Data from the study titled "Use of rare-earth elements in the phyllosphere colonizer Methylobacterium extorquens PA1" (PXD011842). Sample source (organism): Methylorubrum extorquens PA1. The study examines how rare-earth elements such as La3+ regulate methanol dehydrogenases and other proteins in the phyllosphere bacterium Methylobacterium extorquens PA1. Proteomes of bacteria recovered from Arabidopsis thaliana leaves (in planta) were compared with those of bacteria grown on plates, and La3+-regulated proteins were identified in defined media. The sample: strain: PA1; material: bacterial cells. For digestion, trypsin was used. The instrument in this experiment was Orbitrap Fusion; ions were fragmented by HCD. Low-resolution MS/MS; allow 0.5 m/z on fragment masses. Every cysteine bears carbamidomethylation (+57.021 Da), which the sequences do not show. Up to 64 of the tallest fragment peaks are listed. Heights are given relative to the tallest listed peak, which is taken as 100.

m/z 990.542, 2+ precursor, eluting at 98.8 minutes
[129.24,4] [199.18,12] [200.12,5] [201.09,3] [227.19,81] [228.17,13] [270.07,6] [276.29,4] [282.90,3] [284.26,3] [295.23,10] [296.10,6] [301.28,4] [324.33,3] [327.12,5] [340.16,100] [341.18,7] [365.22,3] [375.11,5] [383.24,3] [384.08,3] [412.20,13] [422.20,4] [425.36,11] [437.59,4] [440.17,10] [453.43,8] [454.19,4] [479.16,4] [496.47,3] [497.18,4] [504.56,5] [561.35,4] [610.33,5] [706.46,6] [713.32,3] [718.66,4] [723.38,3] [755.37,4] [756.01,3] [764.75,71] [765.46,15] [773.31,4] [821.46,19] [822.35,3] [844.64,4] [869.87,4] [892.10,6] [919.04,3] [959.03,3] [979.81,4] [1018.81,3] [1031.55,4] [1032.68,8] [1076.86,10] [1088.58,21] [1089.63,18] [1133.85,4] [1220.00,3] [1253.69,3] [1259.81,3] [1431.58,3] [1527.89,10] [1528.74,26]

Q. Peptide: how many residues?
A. 19 residues long.

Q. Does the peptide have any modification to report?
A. No reportable modification.

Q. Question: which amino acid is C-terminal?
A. Lysine (K)

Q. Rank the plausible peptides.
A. LLLLPGDGIGPEVMAEVEK (confidence 0.99)

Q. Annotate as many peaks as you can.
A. 129.24 [y1-18], 199.18 [a2], 227.19 [b2], 276.29 [y2], 340.16 [b3], 375.11 [y3], 425.36 [a4], 453.43 [b4], 706.46 [y6], 764.75 [y15^2], 1031.55 [y9], 1088.58 [y10], 1089.63 [y10+i], 1527.89 [y15]

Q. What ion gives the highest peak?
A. m/z 340.16 represents b3, namely the first 3 residues (LLL), charge 1+.

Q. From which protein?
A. 3-isopropylmalate dehydrogenase (leuB, A0AAX3WA53), residues 6 to 24.